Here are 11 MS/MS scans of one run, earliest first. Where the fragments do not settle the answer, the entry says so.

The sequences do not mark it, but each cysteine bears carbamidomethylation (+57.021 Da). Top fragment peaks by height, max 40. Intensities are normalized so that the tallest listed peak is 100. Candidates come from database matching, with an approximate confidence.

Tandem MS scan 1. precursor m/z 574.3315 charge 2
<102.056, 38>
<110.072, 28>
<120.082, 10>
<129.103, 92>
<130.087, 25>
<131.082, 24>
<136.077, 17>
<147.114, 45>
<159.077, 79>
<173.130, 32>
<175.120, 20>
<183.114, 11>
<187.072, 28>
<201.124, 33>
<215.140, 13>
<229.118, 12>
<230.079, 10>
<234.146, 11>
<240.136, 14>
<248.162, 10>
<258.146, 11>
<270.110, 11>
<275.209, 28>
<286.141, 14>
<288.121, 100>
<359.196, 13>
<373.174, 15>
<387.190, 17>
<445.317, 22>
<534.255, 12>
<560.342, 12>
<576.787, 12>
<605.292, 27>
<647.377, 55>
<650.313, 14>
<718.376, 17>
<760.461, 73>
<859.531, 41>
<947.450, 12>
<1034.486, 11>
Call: TGEVLSDGIKK via the M+1 peak
P(correct): 0.90
Fragment assignments: 102.06 imm(E); 129.10 y1-H2O; 130.09 y1-NH3; 131.08 a2; 147.11 y1; 159.08 b2; 173.13 internal LS-CO; 183.11 internal LS-H2O; 187.07 internal GE; 201.12 internal LS; 229.12 internal EV; 270.11 b3-H2O; 275.21 y2; 286.14 internal GEV; 288.12 b3; 359.20 a4; 373.17 internal LSDG; 387.19 b4; 445.32 y4; 560.34 y5; 647.38 y6; 760.46 y7; 859.53 y8

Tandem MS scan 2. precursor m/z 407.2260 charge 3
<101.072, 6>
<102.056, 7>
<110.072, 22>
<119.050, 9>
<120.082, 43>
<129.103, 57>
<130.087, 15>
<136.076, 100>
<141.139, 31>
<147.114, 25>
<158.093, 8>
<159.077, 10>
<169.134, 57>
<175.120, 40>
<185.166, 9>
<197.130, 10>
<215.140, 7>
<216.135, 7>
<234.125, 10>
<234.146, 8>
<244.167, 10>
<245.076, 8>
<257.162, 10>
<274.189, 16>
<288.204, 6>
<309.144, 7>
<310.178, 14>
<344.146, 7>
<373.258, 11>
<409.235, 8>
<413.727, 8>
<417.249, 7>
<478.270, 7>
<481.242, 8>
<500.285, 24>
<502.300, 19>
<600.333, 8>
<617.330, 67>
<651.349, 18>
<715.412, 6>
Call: NFIESKPEVR via the M+1 peak
P(correct): 0.65
Alternatives: KTINPMGGFVR (confidence 0.15); other (confidence 0.20)
Fragment assignments, assuming the first: 102.06 imm(E); 120.08 imm(F); 158.09 y1-NH3; 175.12 y1; 234.13 a2; 257.16 y2-NH3; 274.19 y2; 413.73 y7-H2O²⁺; 500.29 y4; 715.41 y6

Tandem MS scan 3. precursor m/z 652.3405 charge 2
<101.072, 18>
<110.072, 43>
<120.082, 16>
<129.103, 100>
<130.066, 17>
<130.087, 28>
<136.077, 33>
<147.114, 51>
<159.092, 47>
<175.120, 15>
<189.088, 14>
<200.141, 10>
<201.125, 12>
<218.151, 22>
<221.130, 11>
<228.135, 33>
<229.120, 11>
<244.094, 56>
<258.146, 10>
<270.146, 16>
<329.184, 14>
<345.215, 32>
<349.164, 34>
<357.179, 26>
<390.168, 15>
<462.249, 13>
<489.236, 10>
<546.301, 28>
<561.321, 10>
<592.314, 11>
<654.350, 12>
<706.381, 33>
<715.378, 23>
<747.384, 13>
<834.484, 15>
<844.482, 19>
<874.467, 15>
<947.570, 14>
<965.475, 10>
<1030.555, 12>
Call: WSGVDASQKPTK
P(correct): 0.65
Alternatives: other (confidence 0.35)
Fragment assignments: 101.07 imm(Q); 129.10 y1-H2O; 130.09 y1-NH3; 147.11 y1; 159.09 imm(W); 345.22 y3; 874.47 y8; 1030.56 y10

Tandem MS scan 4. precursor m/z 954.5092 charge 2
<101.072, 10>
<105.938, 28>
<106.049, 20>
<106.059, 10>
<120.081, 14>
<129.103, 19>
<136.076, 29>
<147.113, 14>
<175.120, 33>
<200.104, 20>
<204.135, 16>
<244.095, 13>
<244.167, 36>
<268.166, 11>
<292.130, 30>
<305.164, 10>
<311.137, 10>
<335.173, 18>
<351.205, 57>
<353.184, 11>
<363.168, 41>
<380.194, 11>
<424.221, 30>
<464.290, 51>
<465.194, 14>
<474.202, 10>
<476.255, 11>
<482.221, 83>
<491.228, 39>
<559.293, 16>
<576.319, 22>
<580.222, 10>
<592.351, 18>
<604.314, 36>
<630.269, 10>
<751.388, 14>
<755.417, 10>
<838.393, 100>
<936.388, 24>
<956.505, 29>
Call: EEPHHPSLAGEPGIVIPK via the M+1 peak
P(correct): 0.30
Alternatives: KGRLNPDQVASFLM(ox)TSK (confidence 0.05); other (confidence 0.65)
Fragment assignments, assuming the first: 129.10 y1-H2O; 147.11 y1; 244.17 y2; 630.27 b5

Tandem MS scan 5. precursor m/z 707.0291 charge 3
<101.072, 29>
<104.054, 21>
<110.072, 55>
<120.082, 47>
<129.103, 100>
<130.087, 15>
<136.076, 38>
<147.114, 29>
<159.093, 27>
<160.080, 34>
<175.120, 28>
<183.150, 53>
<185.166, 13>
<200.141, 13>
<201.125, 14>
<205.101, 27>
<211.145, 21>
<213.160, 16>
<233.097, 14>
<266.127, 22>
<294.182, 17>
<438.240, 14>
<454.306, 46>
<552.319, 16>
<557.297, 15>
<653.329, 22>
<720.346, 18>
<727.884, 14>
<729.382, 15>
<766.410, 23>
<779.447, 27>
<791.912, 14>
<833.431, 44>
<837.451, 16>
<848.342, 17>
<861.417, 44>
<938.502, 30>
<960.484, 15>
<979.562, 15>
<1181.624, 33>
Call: VKPGDTFSAGDPILEVETDK via the M+1 peak
P(correct): 0.60
Alternatives: other (confidence 0.40)
Fragment assignments: 120.08 imm(F); 129.10 y1-H2O; 130.09 y1-NH3; 147.11 y1; 211.15 b2-NH3; 720.35 y6; 833.43 y7; 960.48 b10

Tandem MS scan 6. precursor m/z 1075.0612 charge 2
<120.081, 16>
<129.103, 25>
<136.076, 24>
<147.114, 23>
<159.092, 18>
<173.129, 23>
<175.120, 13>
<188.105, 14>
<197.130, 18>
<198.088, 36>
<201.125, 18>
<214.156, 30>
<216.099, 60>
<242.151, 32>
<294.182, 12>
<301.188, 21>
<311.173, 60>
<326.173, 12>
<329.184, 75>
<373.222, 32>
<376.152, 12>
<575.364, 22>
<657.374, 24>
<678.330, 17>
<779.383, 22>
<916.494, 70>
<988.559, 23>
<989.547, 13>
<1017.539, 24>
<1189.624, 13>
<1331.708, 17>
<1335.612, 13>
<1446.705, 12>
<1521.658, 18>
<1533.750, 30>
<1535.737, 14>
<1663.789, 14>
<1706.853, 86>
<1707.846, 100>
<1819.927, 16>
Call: NTILPYDSNLTPGEFIPTR via the M+1 peak
P(correct): 0.99
Fragment assignments: 120.08 imm(F); 136.08 imm(Y); 175.12 y1; 188.11 a2; 198.09 b2-H2O; 216.10 b2; 301.19 a3; 311.17 b3-H2O; 329.18 b3; 373.22 y3; 376.15 internal PYD; 916.49 y8; 1017.54 y9; 1331.71 y12; 1706.85 y15; 1707.85 y15 isotope; 1819.93 y16

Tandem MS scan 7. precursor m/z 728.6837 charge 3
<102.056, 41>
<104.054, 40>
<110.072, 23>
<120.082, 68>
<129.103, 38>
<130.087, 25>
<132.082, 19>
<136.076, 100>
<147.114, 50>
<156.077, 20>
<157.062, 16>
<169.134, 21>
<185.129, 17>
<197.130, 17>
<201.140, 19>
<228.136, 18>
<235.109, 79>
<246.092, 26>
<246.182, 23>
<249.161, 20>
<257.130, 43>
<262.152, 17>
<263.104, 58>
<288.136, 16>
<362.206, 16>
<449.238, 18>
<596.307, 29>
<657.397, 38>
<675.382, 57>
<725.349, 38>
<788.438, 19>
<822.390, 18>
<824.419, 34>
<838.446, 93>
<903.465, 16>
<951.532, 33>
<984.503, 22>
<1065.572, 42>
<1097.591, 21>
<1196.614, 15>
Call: NANEFADLYELDMPVSNIK via the M+1 peak
P(correct): 0.30
Alternatives: NAN(deam)EFADLYELDMPVSNIK (confidence 0.15); N(deam)ANEFADLYELDMPVSNIK (confidence 0.15); other (confidence 0.40)
Fragment assignments, assuming the first: 102.06 imm(E); 104.05 imm(M); 120.08 imm(F); 129.10 y1-H2O; 130.09 y1-NH3; 136.08 imm(Y); 147.11 y1; 657.40 y6; 788.44 y7; 903.47 y8

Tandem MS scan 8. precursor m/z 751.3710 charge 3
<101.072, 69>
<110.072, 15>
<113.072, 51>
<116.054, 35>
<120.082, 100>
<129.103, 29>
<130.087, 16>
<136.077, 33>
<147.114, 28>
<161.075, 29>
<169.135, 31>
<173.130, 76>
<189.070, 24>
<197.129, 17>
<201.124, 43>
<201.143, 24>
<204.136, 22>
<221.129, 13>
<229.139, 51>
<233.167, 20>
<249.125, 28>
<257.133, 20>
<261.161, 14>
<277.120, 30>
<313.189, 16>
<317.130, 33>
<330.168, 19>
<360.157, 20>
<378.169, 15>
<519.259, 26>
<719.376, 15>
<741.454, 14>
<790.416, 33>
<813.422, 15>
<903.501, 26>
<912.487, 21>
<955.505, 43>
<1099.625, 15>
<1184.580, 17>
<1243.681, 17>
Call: GMQLFETFINDPANHFEIK via the M+1 peak
P(correct): 0.90
Fragment assignments: 101.07 imm(Q); 110.07 imm(H); 120.08 imm(F); 129.10 y1-H2O; 130.09 y1-NH3; 147.11 y1; 161.08 a2; 189.07 b2; 317.13 b3; 360.16 internal FET-H2O; 378.17 internal FET; 955.51 y8; 1184.58 y10

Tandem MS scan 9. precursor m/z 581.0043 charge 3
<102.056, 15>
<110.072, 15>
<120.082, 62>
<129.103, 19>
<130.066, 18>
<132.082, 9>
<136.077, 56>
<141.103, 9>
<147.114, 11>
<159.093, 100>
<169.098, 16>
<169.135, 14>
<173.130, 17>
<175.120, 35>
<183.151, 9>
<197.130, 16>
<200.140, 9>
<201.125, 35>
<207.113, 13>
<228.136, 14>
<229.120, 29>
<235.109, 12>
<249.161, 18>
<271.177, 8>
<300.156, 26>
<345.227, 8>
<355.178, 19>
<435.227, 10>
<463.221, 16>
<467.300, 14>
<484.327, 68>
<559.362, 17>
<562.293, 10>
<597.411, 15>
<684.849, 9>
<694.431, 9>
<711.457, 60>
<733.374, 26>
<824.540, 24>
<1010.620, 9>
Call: VEAYVPAWLNLPVIR via the M+1 peak
P(correct): 0.99
Fragment assignments: 102.06 imm(E); 136.08 imm(Y); 141.10 internal PA-CO; 159.09 imm(W); 169.10 internal PA; 169.14 internal VP-CO; 175.12 y1; 197.13 internal VP; 200.14 internal LN-CO; 201.13 a2; 207.11 internal AY-CO; 228.14 internal LN; 229.12 b2; 235.11 internal AY; 271.18 y2-NH3; 300.16 b3; 355.18 internal PAW; 435.23 a4; 463.22 b4; 467.30 y4-NH3; 484.33 y4; 562.29 b5; 597.41 y5; 694.43 y6-NH3; 711.46 y6; 824.54 y7; 1010.62 y8

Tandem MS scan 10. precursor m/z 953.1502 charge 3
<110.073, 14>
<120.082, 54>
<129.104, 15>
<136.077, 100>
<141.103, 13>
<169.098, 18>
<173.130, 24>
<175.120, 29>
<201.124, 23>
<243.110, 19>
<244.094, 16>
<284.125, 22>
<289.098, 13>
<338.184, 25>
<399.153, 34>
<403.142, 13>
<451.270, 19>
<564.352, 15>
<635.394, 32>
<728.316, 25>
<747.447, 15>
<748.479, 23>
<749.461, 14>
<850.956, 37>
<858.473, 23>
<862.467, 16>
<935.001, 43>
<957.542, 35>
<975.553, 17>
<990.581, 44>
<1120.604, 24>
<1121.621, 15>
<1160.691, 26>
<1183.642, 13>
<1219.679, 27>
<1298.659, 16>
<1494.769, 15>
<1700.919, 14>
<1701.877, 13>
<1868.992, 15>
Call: SLTNENEINQFYNEGINQLALLYR via the M+1 peak
P(correct): 0.85
Alternatives: other (confidence 0.15)
Fragment assignments: 120.08 imm(F); 136.08 imm(Y); 173.13 a2; 175.12 y1; 201.12 b2; 243.11 internal NQ; 244.09 internal NE; 338.18 y2; 451.27 y3; 564.35 y4; 635.39 y5; 748.48 y6; 990.58 y8; 1160.69 y10

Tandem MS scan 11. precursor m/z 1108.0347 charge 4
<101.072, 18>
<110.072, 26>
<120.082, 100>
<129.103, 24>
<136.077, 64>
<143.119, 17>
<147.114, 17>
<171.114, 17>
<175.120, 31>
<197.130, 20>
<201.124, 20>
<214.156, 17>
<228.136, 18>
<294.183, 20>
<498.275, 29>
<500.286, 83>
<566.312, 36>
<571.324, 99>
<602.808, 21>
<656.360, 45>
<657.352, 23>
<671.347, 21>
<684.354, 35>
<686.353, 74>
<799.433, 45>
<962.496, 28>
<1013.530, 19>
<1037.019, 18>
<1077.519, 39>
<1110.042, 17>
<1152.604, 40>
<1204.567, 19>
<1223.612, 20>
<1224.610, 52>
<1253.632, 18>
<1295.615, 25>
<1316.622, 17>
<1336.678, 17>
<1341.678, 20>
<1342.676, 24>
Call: KTNHLVTVEN(deam)GFPGFGVGSEICAQIMESEAFDYLDAPVER via the M+1 peak
P(correct): 0.75
Alternatives: KTN(deam)HLVTVENGFPGFGVGSEICAQIMESEAFDYLDAPVER via the M+1 peak (confidence 0.15)
Fragment assignments, assuming the first: 101.07 imm(Q); 110.07 imm(H); 120.08 imm(F); 136.08 imm(Y); 175.12 y1; 197.13 internal PV; 201.12 internal VT; 500.29 y4; 571.32 y5; 671.35 b12²⁺; 686.35 y6; 799.43 y7; 962.50 y8; 1077.52 y9; 1224.61 y10; 1295.62 y11; 1341.68 b12; 1342.68 b12 isotope

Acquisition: The sample derives from Candida albicans. Experimental condition: material: isolated mitochondria; extract: FASP trypsin digest. The digestion used trypsin. Precursors were fragmented using HCD; instrument: LTQ Orbitrap Elite.